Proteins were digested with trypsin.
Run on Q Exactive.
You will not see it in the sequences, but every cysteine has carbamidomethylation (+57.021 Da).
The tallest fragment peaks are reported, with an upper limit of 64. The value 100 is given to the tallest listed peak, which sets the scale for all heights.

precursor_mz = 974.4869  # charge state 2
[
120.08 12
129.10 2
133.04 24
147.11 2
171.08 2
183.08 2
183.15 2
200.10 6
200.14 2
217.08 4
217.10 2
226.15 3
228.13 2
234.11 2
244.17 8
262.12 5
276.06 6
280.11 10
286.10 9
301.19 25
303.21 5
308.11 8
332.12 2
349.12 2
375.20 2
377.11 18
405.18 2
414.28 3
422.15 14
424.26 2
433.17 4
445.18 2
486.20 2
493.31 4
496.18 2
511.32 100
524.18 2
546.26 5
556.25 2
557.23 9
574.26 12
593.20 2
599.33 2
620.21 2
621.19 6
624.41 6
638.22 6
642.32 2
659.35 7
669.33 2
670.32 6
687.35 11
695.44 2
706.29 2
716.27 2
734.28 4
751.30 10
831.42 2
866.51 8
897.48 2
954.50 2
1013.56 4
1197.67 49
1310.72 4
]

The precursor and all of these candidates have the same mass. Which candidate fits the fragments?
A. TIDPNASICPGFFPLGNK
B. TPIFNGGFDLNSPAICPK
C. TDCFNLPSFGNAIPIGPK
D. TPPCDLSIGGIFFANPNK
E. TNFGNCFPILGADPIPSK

C. In terms of matched b and y ions, the counts are 1 for A, 3 for B, 16 for C, 1 for D and 1 for E.

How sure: 99%
Interpreted peaks:
y_5	511.32
y_12	1197.67
y_3	301.19
imm C(cam)	133.04
b_3	377.11
int(CFN)	422.15
int(PSFGNA)	574.26
imm F	120.08
b_6	751.30
int(CF-CO)	280.11
y_2	244.17
int(CF)	308.11
y_9	866.51
b_5-NH3	621.19
int(DC)	276.06
b_5	638.22
y_6	624.41
int(FN)	262.12
b_6-NH3	734.28
b_2	217.08
y_13	1310.72
y_2-H2O	226.15
y_4	414.28
y_1-H2O	129.10
int(NL)	228.13
y_7	695.44
a_3	349.12
b_4	524.18
y_1	147.11
b_5-H2O	620.21
a_4	496.18
int(FNL)	375.20
y_12²⁺	599.33
int(NL-CO)	200.14